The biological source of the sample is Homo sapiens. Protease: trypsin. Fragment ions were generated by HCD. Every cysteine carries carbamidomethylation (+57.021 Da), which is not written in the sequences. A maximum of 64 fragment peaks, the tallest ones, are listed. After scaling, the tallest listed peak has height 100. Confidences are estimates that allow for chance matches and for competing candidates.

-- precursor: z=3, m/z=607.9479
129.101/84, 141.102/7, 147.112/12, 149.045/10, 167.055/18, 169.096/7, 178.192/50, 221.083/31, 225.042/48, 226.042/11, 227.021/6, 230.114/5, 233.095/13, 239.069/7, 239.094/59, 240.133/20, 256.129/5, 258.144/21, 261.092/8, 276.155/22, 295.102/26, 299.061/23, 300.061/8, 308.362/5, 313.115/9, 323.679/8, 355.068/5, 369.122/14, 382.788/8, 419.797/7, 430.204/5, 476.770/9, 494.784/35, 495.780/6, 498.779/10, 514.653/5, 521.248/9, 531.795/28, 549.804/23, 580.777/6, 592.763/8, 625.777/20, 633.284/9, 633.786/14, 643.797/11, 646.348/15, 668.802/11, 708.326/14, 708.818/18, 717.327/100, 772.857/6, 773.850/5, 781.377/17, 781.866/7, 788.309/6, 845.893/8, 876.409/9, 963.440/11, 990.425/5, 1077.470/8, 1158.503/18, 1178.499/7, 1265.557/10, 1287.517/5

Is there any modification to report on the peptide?
None to report.

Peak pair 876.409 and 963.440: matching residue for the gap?
The gap is 87.031, which matches serine (S), residue mass 87.032.

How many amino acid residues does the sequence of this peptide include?
Its length is 16 residues.

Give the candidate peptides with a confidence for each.
MEKPASTNSDDVRDEK [very high]

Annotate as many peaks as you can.
mz,ion
147.11,y1
276.16,y2
646.35,y5
323.68,y5^2
876.41,y7
963.44,y8
1077.47,y9
1265.56,y11
633.28,y11^2
668.80,y12^2
717.33,y13^2
781.38,y14^2
845.89,y15^2
261.09,b2
430.20,b8^2
773.85,b14^2
129.10,y1-H2O
258.14,y2-H2O
708.33,y13-H2O^2
708.82,y13-NH3^2
772.86,y14-NH3^2
233.10,a2
256.13,PAS internal
633.79,y11^2 M+1

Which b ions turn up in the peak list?
b2, b8 and b14.

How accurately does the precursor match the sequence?
The m/z calculates to 607.9476, so the error is +0.4 ppm.